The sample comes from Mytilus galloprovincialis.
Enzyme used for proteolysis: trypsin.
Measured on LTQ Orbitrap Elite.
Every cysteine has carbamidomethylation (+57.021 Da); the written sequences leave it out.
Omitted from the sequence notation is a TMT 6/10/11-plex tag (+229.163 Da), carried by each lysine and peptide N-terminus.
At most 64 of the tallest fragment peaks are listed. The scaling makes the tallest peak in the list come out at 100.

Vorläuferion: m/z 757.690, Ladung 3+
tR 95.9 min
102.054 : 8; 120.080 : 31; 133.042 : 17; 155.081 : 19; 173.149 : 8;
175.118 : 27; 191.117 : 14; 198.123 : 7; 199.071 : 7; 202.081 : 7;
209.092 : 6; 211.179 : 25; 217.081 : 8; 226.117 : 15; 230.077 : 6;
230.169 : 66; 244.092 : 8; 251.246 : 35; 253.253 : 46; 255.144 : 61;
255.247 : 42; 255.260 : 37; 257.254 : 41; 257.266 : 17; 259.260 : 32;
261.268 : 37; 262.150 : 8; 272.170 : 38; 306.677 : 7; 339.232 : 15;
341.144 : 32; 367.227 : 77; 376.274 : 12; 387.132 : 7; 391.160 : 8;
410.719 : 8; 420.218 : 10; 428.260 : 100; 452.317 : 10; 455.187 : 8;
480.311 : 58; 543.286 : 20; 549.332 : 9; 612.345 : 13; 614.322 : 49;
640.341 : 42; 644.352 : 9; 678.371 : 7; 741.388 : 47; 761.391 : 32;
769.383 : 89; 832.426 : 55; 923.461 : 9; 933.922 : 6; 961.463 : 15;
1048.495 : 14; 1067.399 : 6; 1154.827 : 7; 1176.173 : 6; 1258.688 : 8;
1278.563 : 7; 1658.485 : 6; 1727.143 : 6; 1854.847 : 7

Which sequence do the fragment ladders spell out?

Precursor (3+) at m/z 757.690: neutral mass 2270.048 Da.

Reading from the C-terminal end, the y series starts at water plus a proton (19.018):
y1 175.118: +156.100 = R
y2 272.170: +97.052 = P
y ion 428.260: +156.090 = a gap that may be R, or G + V (this step gives no order)
y ion 543.286: +115.026 = D
y ion 614.322: +71.036 = A
y ion 761.391: +147.069 = F
y ion 832.426: +71.035 = A
y ion 961.463: +129.037 = E
y ion 1048.495: +87.032 = S
MH+ minus the last y ion: 1222.56 = a stretch of undetermined residues

The b ladder begins at 1.007 (a proton) and is read from the N-terminus:
b1 367.227: +366.220 = H with the terminal +229.16
b2 480.311: +113.084 = L/I
b3 640.341: +160.030 = C(+57.02)
b4 769.383: +129.042 = E
b6 923.461: +154.078 = a gap that may be G + P (this step gives no order)

Across the two ladders, b 923.461 to the complement of y 1048.495: 300.11 = a gap that may be H + Y, or N + W (this step gives no order)

Partial sequence: HLCE[154.078 Da][300.11 Da]SEAFAD[156.090 Da]PR. I and L are not distinguished.

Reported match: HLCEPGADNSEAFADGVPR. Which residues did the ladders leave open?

154.078: PG, 154.074 by calculation
300.11: ADN, 300.107 by calculation
156.090: GV, 156.090 by calculation
The peptide's calculated mass is 2270.059 Da.

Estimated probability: 0.99
Interpreted peaks:
mz,ion
428.260,y4+
769.383,b4+
367.227,b1+
230.169,tag ion
255.144,y2-NH3+
480.311,b2+
832.426,y8+
614.322,y6+
741.388,a4+
640.341,b3+
272.170,y2+
341.144,int. PGAD
761.391,y7+
120.080,F immonium
175.118,y1+
543.286,y5+
155.081,int. PG
133.042,C(cam) immonium
226.117,int. PGA
961.463,y9+
339.232,a1+
1048.495,y10+
612.345,a3+
452.317,a2+
923.461,b6+
391.160,int. FADG
244.092,int. GAD
217.081,int. SE
455.187,int. PGADN
102.054,E immonium
202.081,int. NS
199.071,int. SE-H2O
387.132,int. CEP
230.077,int. DN